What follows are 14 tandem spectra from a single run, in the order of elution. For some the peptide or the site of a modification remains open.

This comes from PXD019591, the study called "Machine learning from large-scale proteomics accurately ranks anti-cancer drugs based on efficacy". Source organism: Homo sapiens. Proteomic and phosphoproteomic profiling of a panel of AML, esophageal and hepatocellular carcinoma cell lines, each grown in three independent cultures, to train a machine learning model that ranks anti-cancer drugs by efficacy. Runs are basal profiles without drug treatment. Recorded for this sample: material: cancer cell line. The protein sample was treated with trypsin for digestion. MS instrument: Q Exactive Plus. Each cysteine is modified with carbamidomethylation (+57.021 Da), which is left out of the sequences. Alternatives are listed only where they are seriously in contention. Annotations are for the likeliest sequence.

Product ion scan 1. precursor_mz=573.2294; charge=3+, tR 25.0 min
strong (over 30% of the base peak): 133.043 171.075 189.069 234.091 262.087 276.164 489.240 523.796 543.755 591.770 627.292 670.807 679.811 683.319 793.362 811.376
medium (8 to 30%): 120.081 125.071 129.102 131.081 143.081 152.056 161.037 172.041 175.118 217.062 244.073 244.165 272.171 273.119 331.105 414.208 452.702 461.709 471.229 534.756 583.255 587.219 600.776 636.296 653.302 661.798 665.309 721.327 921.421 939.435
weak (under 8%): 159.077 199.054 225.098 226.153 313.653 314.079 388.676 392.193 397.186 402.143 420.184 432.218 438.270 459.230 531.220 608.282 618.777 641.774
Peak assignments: y(1) 175.118, y(2) 276.164, y(5) 587.219, b(2) 262.087, y(4)-H3PO4 432.218, y(5)-H3PO4 489.240, y(6)-H3PO4++ 313.653, y(7)-H3PO4 683.319, y(8)-H3PO4 811.376, y(9)-H3PO4 939.435, y(10)-H3PO4++ 543.755, y(11)-H3PO4++ 600.776, y(12)-H3PO4++ 636.296, y(13)-H3PO4++ 679.811, b(2)-H2O 244.073, b(3)-H2O 331.105, b(4)-H2O 402.143, a(1) 133.043, a(2) 234.091, internal-SA-CO 131.081, internal-SA 159.077, internal-SAN 273.119, internal-SANF 420.184, imm. F 120.081
Peptide candidates:
- CTSANFQQGHGSS[Phospho]TR | medium, 75%
- CTSANFQQGHGS[Phospho]STR | very low, 15%
- CTSANFQQGHGSST[Phospho]R | very low, 5%
Too few site-determining ions to place the modification firmly.

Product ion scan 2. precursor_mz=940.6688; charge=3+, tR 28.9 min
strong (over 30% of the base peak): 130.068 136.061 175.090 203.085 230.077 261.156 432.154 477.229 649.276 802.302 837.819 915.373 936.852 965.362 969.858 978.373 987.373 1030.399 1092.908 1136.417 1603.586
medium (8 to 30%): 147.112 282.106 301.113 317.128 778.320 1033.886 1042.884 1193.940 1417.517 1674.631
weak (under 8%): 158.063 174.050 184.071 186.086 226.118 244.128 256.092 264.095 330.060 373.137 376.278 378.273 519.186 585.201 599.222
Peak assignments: y(1) 147.112, y(2) 261.156, y(4) 477.229, y(6) 649.276, y(7) 778.320, y(8) 915.373, y(9) 1030.399, y(12) 1417.517, y(14) 1603.586, y(14)++ 802.302, y(15) 1674.631, y(15)++ 837.819, b(2) 203.085, b(3) 317.128, b(4) 432.154, b(5) 519.186, y(2)-NH3 244.128, y(17)-H3PO4++ 936.852, y(18)-H3PO4++ 987.373, a(2) 175.090, internal-AN 186.086, internal-ND 230.077, internal-AND 301.113
Peptide candidates:
- MANDSTETS[Phospho]EAGEEEEDHEGDSENK | fairly high, 95%
Formula: C104H159N30O58PS
Backbone bonds with an ion: 14 of 24
Residues the ladder does not order: M1-A2, T6-E10, G12-E13, G20-D21, S22-E23

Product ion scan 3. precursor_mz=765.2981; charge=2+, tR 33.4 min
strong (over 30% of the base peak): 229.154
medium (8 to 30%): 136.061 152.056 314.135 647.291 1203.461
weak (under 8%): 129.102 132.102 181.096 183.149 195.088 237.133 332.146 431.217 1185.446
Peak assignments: y(1) 132.102, y(2) 229.154, b(2) 195.088, b(3) 332.146, b(4) 431.217, b(6) 647.291, b(3)-H2O 314.135, b(11)-H3PO4 1203.461, internal-HV 237.133
Peptide candidates:
- GHHVTDS[Phospho]ENDEPL | fairly high, 95%
Formula: C59H89N18O28P
Backbone bonds with an ion: 6 of 12
Residues the ladder does not order: G1-H2, T5-D6, S7-E11

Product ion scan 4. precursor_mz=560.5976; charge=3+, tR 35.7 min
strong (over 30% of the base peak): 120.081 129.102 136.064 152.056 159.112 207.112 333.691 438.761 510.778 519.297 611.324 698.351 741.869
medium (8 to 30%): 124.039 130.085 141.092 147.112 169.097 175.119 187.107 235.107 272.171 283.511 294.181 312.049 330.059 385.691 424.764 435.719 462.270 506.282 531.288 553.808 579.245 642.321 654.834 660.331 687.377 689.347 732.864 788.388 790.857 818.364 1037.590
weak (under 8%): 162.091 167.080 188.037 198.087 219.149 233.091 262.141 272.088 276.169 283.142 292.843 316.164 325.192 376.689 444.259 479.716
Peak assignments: y(1) 147.112, y(2) 294.181, y(4) 462.270, y(6) 687.377, y(9) 1037.590, y(9)++ 519.297, y(14)++ 790.857, b(2) 187.107, y(1)-H2O 129.102, y(1)-NH3 130.085, y(2)-H2O 276.169, y(4)-H2O 444.259, y(9)-NH3++ 510.778, y(10)-H3PO4++ 553.808, y(11)-H3PO4++ 611.324, y(12)-H3PO4++ 654.834, y(13)-H3PO4++ 698.351, y(14)-H3PO4++ 741.869, b(2)-H2O 169.097, a(2) 159.112, internal-PAF 316.164, imm. F 120.081
Peptide candidates:
- VSSSDS[Phospho]PPRPQPAFK | high, 99%
Formula: C70H111N20O26P
Backbone bonds with an ion: 7 of 14
Residues the ladder does not order: S3-S6, P7-R9, P10-Q11, P12-A13

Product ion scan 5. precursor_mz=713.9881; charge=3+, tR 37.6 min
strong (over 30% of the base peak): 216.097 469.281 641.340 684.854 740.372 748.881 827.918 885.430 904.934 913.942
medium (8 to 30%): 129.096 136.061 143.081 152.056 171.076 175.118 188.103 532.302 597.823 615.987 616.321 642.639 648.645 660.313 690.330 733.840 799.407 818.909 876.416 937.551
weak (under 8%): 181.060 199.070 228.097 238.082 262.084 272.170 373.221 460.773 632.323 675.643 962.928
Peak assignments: y(1) 175.118, y(2) 272.170, y(3) 373.221, y(8) 937.551, y(8)++ 469.281, y(12)++ 690.330, y(13)++ 733.840, y(18)++ 962.928, b(2) 216.097, y(8)-NH3++ 460.773, y(10)-H2O++ 532.302, y(11)-H2O++ 597.823, y(12)-H3PO4++ 641.340, y(13)-H3PO4++ 684.854, y(14)-H3PO4++ 748.881, y(15)-H3PO4++ 799.407, y(16)-H3PO4++ 827.918, y(17)-H3PO4++ 885.430, y(18)-H3PO4++ 913.942, b(2)-NH3 199.070, a(2) 188.103
Peptide candidates:
- NTGN[Deamidated]GTQSS[Phospho]MGSPLTRPTPR | fairly high, 90%
Formula: C82H139N28O35PS
Backbone bonds with an ion: 7 of 19
Residues the ladder does not order: N1-T2, G3-Q7, S9-S12, P13-P17

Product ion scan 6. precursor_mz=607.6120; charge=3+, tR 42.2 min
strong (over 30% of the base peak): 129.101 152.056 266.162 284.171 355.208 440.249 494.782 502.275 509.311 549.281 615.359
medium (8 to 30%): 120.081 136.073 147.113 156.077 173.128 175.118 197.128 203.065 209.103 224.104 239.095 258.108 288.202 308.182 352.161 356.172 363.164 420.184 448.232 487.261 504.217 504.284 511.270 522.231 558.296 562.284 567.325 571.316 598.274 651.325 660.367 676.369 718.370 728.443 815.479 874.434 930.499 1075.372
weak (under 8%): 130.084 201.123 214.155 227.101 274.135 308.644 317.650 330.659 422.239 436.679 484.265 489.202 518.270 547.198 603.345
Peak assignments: y(1) 147.113, y(2) 284.171, y(3) 355.208, y(4) 502.275, y(5) 615.359, y(5)++ 308.182, y(6) 728.443, y(7) 815.479, y(8) 930.499, b(3) 352.161, b(10)++ 547.198, y(1)-H2O 129.101, y(1)-NH3 130.084, y(2)-H2O 266.162, y(4)-H2O 484.265, b(5)-H3PO4 522.231, b(10)-H2O 1075.372, internal-FAH 356.172, imm. F 120.081
Peptide candidates:
- VDHTS[Phospho]PSSDSLLFAHK | low, 60%
- VDHT[Phospho]SPSSDSLLFAHK | very low, 15%
- VDHTSPSS[Phospho]DSLLFAHK | very low, 15%
- VDHTSPS[Phospho]SDSLLFAHK | very low, 10%
Too few site-determining ions to place the modification firmly.

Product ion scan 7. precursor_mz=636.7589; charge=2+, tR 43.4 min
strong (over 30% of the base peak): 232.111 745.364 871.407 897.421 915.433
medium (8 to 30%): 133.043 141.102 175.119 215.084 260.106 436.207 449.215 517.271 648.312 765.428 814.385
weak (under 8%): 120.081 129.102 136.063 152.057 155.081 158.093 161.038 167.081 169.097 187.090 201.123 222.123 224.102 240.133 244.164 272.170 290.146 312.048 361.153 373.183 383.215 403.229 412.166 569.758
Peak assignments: y(1) 175.119, y(2) 290.146, y(3) 403.229, y(4) 517.271, y(5) 648.312, y(6) 745.364, y(6)++ 373.183, b(2) 260.106, b(3) 361.153, y(1)-NH3 158.093, y(7)-H3PO4 814.385, y(8)-H3PO4 915.433, a(1) 133.043, a(2) 232.111, internal-VT 201.123
Peptide candidates:
- CVTS[Phospho]PMNIDR | high, 99%
Formula: C47H82N15O20PS2
Backbone bonds with an ion: 8 of 9
Residues the ladder does not order: C1-V2

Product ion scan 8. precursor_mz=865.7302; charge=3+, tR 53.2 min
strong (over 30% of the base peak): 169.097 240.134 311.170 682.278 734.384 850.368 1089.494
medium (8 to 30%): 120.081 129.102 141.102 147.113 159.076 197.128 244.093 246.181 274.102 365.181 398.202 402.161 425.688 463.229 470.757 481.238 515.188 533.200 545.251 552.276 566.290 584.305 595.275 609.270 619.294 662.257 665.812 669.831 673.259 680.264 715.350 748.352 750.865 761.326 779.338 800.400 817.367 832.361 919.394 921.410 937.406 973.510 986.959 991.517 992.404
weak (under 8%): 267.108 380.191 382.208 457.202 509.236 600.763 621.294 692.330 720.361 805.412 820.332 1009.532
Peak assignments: y(1) 147.113, y(6) 682.278, y(8) 850.368, y(8)++ 425.688, y(9) 921.410, y(11) 1089.494, y(11)++ 545.251, b(2) 159.076, b(3) 274.102, b(4) 402.161, b(5) 533.200, b(6) 680.264, b(7) 779.338, b(9) 937.406, y(1)-H2O 129.102, y(6)-H3PO4 584.305, y(8)-H2O 832.361, y(11)-H3PO4 991.517, b(5)-H2O 515.188, b(6)-H2O 662.257, b(7)-H2O 761.326, b(9)-H2O 919.394, internal-AP-CO 141.102, internal-AP 169.097, internal-PV 197.128, internal-APA 240.134, internal-DQ 244.093, internal-PVN 311.170, internal-APVN 382.208, internal-PVNS 398.202, imm. F 120.081
Peptide candidates:
- SADQMFVSAPVNSTAPAAPAPSSS[Phospho]PK | medium, 65%
- SADQMFVSAPVNSTAPAAPAPSS[Phospho]SPK | very low, 20%
- SADQMFVSAPVNSTAPAAPAPS[Phospho]SSPK | very low, 5%
Too few site-determining ions to place the modification firmly.

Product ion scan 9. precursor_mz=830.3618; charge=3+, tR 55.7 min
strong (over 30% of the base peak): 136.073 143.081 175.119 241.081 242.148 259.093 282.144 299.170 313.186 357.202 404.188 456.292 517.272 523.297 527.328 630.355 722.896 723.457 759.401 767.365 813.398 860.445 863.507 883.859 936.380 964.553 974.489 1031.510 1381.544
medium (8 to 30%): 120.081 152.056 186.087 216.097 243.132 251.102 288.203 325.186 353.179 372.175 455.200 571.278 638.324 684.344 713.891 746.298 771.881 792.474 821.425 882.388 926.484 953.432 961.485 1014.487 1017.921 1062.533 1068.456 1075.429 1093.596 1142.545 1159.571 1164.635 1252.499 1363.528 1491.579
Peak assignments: no ion series assigned
Peptide candidates: unassigned

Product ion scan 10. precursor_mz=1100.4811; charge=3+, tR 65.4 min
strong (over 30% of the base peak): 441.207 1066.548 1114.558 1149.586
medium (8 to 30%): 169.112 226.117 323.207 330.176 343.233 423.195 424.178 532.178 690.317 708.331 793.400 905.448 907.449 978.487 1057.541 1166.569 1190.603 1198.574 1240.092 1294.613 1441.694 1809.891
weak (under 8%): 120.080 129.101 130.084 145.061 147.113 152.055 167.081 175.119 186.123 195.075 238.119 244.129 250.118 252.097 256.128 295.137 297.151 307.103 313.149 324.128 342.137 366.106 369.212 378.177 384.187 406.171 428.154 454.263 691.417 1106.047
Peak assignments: y(1) 147.113, y(3) 343.233, y(7) 793.400, y(8) 907.449, y(9) 978.487, y(11) 1166.569, y(12) 1294.613, y(13) 1441.694, y(17) 1809.891, y(17)++ 905.448, y(20)++ 1066.548, y(22)++ 1198.574, b(2) 145.061, b(3) 244.129, y(1)-H2O 129.101, y(1)-NH3 130.084, y(4)-H2O 454.263, y(20)-H2O++ 1057.541, y(22)-H3PO4++ 1149.586, y(23)-H3PO4++ 1240.092, b(3)-H2O 226.117, b(4)-H3PO4 313.149, b(5)-H3PO4 441.207, internal-PTG-H2O 238.119, internal-PTG 256.128, internal-PPK 323.207, internal-PST[Phospho] 366.106, internal-PTGI 369.212, imm. F 120.080
Peptide candidates:
- GSVS[Phospho]QPST[Phospho]PS[Phospho]PPKPTGIFQTSANSSFEPVK | fairly high, 90%
- GSVS[Phospho]QPS[Phospho]TPS[Phospho]PPKPTGIFQTSANSSFEPVK | very low, 5%
Too few site-determining ions to place the modification firmly.
Formula: C135H214N35O55P3
Backbone bonds with an ion: 13 of 29
Residues the ladder does not order: G1-S2, S4-T8, P9-S10, P11-K13, P14-I17, T20-S21, S24-E27, P28-V29

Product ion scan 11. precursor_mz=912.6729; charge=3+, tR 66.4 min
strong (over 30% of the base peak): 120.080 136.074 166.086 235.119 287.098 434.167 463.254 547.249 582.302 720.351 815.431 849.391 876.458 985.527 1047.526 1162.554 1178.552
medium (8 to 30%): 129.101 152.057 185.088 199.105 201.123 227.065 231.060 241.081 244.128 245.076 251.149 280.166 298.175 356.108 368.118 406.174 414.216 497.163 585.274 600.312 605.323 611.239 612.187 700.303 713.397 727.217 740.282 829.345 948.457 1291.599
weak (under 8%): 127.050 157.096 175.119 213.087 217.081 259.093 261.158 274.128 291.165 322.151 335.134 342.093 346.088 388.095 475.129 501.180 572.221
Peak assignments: y(1) 166.086, y(4) 463.254, y(5) 600.312, y(6) 713.397, y(7) 876.458, y(9) 1047.526, y(10) 1162.554, y(11) 1291.599, b(3) 244.128, y(2)-H2O 261.158, y(5)-H2O 582.302, b(2)-H2O 127.050, internal-PSL-H2O 280.166, internal-DGN 287.098, internal-PSL 298.175, internal-HPS 322.151, internal-GNY 335.134, internal-DDD 346.088, internal-YLH 414.216, internal-EDDD 475.129, imm. F 120.080, imm. Y 136.074
Peptide candidates:
- SGVSS[Phospho]DNEDDDDEEDGNYLHPSLF | low, 45%
- SGVS[Phospho]SDNEDDDDEEDGNYLHPSLF | low, 40%
- another sequence or form | very low, 15%
Too few site-determining ions to place the modification firmly.

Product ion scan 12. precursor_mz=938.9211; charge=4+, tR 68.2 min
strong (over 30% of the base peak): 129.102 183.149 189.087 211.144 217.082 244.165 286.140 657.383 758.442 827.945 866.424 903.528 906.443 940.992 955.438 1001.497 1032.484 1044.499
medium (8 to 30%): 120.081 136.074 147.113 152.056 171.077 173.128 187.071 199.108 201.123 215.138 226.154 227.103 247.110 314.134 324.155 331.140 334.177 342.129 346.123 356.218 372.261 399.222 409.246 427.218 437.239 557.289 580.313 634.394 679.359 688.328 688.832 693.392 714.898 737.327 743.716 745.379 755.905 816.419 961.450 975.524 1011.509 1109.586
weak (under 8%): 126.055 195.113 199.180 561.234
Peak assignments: y(1) 147.113, y(2) 244.165, y(3) 372.261, y(9) 975.524, y(12)++ 657.383, y(13)++ 714.898, y(15)++ 827.945, y(17)++ 940.992, b(2) 217.082, b(3) 314.134, b(4) 427.218, y(1)-H2O 129.102, y(2)-H2O 226.154, a(2) 189.087, a(3) 286.140, a(4) 399.222, internal-PEP 324.155, internal-PED 342.129, internal-PLPT 409.246, internal-EPLP 437.239, imm. F 120.081
Peptide candidates:
- SEPLPTFNQFS[Phospho]PIS[Phospho]S[Phospho]PEPEDPIKDNGFGIKPK | low, 40%
- SEPLPT[Phospho]FNQFS[Phospho]PISS[Phospho]PEPEDPIKDNGFGIKPK | very low, 30%
- SEPLPT[Phospho]FNQFS[Phospho]PIS[Phospho]SPEPEDPIKDNGFGIKPK | very low, 10%
- SEPLPT[Phospho]FNQFSPIS[Phospho]S[Phospho]PEPEDPIKDNGFGIKPK | very low, 5%
Too few site-determining ions to place the modification firmly.

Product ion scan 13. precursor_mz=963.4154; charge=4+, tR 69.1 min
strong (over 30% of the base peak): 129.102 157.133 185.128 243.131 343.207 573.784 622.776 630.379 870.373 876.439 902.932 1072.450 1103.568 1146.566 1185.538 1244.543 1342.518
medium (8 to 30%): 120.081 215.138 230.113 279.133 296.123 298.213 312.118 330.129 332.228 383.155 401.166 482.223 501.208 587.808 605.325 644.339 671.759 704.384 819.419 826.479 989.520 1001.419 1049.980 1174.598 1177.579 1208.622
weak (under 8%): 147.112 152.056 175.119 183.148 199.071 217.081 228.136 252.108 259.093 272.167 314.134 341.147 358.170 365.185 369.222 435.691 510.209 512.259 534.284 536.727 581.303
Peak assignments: y(1) 175.119, y(3) 343.207, y(4) 510.209, y(12) 1342.518, y(12)++ 671.759, b(2) 252.108, b(4) 512.259, b(7) 870.373, b(7)++ 435.691, b(8) 1001.419, b(8)++ 501.208, b(9) 1072.450, b(9)++ 536.727, b(10) 1185.538, y(12)-H3PO4 1244.543, y(12)-H3PO4++ 622.776, internal-PSE-H2O 296.123, internal-PSE 314.134, internal-PSES 401.166, imm. F 120.081
Peptide candidates:
- HNLFEDNMALPSESVSS[Phospho]LTDLKPPTGS[Phospho]NQAS[Phospho]PAR | very low, 15%
- HNLFEDNMALPSES[Phospho]VSSLTDLKPPTGS[Phospho]NQAS[Phospho]PAR | very low, 15%
- HNLFEDNMALPSESVS[Phospho]SLTDLKPPTGS[Phospho]NQAS[Phospho]PAR | very low, 10%
- HNLFEDNMALPS[Phospho]ESVSSLTDLKPPTGS[Phospho]NQAS[Phospho]PAR | very low, 10%
- another sequence or form | low, 50%
Too few site-determining ions to place the modification firmly.

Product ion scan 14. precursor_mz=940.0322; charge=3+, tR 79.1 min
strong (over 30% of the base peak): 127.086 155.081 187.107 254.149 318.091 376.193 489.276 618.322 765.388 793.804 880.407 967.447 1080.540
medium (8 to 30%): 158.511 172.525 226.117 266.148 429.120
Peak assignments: y(3) 376.193, y(4) 489.276, y(5) 618.322, y(6) 765.388, y(7) 880.407, y(8) 967.447, y(9) 1080.540, b(2) 155.081, b(3) 254.149, a(2) 127.086
Peptide candidates:
- GPVPGDLS[Phospho]QTS[Phospho]EDQS[Phospho]LSDFEISNR | low, 40%
- GPVPGDLS[Phospho]QT[Phospho]SEDQS[Phospho]LSDFEISNR | very low, 20%
- GPVPGDLSQT[Phospho]S[Phospho]EDQS[Phospho]LSDFEISNR | very low, 15%
- GPVPGDLS[Phospho]QT[Phospho]S[Phospho]EDQSLSDFEISNR | very low, 10%
Too few site-determining ions to place the modification firmly.